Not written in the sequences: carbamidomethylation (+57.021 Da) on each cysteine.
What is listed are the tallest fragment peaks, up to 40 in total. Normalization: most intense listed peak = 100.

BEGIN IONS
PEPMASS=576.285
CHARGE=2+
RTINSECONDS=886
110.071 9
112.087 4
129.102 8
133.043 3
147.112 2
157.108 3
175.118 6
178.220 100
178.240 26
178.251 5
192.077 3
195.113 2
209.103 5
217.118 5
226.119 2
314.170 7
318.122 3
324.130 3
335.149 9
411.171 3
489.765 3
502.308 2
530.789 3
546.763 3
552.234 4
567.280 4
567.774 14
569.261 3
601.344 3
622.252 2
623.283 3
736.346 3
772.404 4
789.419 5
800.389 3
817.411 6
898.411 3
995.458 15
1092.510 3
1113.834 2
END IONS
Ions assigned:
112.087 → imm. R-NH3
133.043 → imm. C(cam)
157.108 → y1-H2O
175.118 → y1
318.122 → y2-NH3
335.149 → y2
567.280 → parent-H2O²⁺
567.774 → parent-NH3²⁺
601.344 → b5
622.252 → y5
789.419 → a7
800.389 → b7-NH3
817.411 → b7
898.411 → y7
995.458 → y8
Proposed peptides:
- RPYLASECR (confident)
Calculated monoisotopic mass: 1150.5553 Da; Share of listed intensity explained: 28%; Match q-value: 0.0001; Observed mass: 1150.555 Da; Residues the ladder does not order: Y3-L4, S6-E7

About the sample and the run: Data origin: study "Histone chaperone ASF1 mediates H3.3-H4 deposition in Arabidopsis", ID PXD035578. Sample species: Arabidopsis thaliana. Experimental condition: strain: Col-0; method: IP-MS, 140 min gradient, Orbitrap. Digestion: trypsin. Fragmented using HCD.